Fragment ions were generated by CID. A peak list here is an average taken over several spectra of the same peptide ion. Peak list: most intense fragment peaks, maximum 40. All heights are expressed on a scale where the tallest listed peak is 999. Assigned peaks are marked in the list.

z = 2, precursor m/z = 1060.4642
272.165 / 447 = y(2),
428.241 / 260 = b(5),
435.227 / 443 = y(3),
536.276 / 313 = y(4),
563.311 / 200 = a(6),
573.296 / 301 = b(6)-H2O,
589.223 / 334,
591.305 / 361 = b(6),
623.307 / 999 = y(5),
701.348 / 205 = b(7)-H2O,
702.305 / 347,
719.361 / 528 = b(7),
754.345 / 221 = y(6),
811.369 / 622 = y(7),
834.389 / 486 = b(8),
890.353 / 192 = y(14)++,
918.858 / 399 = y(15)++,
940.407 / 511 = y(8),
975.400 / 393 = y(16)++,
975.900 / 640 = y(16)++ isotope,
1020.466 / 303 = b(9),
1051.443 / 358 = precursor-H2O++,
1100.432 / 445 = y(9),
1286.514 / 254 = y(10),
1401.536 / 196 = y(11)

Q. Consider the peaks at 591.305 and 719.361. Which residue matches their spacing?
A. The match is glutamine (Q): gap 128.056, residue mass 128.059.

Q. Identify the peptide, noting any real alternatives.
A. GLIGSYQDWC(+57.02)EGMSTYPR (0.99)